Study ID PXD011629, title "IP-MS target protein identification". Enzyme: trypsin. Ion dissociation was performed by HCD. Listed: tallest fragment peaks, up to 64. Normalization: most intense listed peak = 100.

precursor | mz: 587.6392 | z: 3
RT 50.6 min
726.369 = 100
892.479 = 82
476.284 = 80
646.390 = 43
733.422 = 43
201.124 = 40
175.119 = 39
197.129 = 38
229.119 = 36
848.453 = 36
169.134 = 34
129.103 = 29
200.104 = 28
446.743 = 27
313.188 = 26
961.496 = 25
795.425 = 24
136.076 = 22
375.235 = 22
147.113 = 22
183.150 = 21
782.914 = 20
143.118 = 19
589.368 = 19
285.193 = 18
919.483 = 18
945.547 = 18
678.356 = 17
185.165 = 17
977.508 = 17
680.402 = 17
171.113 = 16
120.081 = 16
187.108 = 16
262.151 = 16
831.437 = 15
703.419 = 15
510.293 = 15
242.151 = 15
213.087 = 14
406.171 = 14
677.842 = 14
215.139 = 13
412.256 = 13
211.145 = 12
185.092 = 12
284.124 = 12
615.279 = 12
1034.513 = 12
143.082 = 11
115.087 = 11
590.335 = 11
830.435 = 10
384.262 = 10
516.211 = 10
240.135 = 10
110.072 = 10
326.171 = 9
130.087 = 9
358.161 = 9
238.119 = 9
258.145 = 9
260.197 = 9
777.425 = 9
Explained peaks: y1 +R (175.12), y2 +S (262.15), y3 +L (375.24), y4 +T (476.28), y5 +L (589.37), y6 +G (646.39), y7 +S (733.42), y8 +D (848.45), y9 +A (919.48), y10 +D (1034.51), b2 +AA (143.08), b3 +G (200.10), b4 +L (313.19), b5 +V (412.26), y8-H2O (830.44), a2 (115.09), a4 (285.19), a5 (384.26), SGL-H2O internal (240.14), AGL internal (242.15), SGL internal (258.15)
Sequence: AAGLVSDLDADSGLTLSR 0.99
Modified residues: none; Chemical formula: C73H125N21O29; Calculated mass: 1759.8952 Da; Mass error: +0.3 ppm; Bond coverage: 14 of 17; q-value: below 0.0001; Protein's organism: Homo sapiens; Observed mass: 1759.896 Da; Residues the ladder does not order: S6-L8
Another precursor seems to contribute: LGIPDAVSYIK [z=2] - y1 (147.11), b2 (171.11), y2 (260.20), y4 (510.29), y6 (680.40), y7 (795.43), y8 (892.48)